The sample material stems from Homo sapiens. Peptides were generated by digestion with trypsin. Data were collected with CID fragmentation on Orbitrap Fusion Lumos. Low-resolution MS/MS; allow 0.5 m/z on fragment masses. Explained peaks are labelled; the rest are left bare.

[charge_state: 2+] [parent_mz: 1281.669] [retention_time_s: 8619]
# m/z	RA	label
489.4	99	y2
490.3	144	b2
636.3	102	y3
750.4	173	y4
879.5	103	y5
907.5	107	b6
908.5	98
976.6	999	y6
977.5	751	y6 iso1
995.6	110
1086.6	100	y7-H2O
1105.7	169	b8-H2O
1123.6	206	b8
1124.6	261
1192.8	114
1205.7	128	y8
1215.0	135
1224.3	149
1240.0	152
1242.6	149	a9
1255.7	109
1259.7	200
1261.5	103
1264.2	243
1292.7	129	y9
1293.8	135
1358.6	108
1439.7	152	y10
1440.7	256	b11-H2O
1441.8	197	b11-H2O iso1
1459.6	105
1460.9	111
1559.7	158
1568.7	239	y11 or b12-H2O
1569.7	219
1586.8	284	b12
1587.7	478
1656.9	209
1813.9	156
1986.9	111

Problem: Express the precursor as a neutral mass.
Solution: It is 2561.323 Da, since (m/z − 1.00728) × 2 gives that value.

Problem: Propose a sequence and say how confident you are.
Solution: [TMT6plex]-FLSGSWSEFSTQPENFLK[TMT6plex]
Confidence: 99%
Other possibilities: none found

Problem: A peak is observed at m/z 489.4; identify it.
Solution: The signal at m/z 489.4 is annotated y2: the last 2 residues (LK), charge 1+.

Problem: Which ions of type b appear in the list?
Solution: b2, b6, b8 and b12.